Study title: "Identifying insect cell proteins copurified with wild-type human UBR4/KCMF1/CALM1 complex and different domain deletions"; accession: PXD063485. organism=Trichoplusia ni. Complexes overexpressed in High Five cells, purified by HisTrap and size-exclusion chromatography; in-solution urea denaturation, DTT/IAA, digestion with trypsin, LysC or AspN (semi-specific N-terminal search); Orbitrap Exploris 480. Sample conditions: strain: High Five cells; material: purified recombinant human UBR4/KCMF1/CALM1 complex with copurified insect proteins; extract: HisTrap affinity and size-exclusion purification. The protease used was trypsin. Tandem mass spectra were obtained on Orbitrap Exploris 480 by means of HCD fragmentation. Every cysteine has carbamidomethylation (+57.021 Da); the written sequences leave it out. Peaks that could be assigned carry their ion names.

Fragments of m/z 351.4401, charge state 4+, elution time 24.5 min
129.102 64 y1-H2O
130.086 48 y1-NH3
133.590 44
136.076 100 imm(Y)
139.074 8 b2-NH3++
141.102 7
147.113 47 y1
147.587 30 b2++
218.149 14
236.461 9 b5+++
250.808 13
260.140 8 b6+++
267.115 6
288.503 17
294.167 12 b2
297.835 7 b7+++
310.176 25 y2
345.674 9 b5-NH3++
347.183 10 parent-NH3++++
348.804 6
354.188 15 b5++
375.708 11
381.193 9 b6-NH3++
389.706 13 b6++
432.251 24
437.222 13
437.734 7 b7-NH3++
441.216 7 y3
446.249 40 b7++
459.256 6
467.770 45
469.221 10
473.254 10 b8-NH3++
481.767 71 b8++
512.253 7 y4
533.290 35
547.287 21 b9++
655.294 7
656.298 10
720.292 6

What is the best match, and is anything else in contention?
1. RHQERALAMYK, confident, 99%

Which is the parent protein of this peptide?
RNA polymerase-associated protein CTR9 homolog (LOC113505846, A0A7E5WW16), residues 625 to 635.

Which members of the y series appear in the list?
y1, y2, y3 and y4.